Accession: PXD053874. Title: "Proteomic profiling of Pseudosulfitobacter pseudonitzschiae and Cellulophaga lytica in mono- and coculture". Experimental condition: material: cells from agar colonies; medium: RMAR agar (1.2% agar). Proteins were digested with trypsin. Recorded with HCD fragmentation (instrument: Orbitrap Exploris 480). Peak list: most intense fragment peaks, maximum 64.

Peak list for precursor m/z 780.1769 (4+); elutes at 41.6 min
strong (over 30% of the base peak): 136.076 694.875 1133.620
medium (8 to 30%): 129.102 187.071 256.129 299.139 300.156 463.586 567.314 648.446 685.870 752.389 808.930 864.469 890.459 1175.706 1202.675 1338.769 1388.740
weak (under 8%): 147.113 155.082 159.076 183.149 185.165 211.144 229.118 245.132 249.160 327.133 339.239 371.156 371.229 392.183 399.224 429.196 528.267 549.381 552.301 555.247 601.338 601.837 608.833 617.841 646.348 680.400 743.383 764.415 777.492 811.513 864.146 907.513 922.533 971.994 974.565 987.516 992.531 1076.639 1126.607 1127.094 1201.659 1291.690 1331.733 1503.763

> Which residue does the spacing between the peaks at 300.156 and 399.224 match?
The residue matching the gap of 99.068 is valine (V), residue mass 99.068.

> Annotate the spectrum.
ion	m/z
y1-H2O	129.102
Y immonium	136.076
y1	147.113
PG internal	155.082
a2	159.076
PI-CO internal	183.149
b2	187.071
PI internal	211.144
VE internal	229.118
PGT internal	256.129
YY-CO internal	299.139
b3	300.156
YY internal	327.133
PIK internal	339.239
DPGT internal	371.156
a4	371.229
YLD internal	392.183
b4	399.224
y12+++	463.586
b5	528.267
y4	552.301
YYLD internal	555.247
y9++	567.314
y10-H2O++	608.833
y10++	617.841
y11++	646.348
PIKPIV internal	648.446
y5	680.400
y12-H2O++	685.870
y12++	694.875
y13-H2O++	743.383
y13++	752.389
y14++	808.930
y22+++	864.146
y15++	890.459
y16++	971.994
b10	1076.639
y9	1133.620
b11	1175.706
y11	1291.690
b12	1338.769
y12	1388.740
y13	1503.763

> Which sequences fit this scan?
1. GELVEPIKPIVYYLDPGTPENLKEYIK (99%)

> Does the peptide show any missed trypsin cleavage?
1, located after K23.

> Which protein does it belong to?
Zinc-dependent metalloprotease (Celly_1656, F0RAS4, Cellulophaga lytica), residues 303 to 329.

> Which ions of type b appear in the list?
b2, b3, b4, b5, b10, b11 and b12.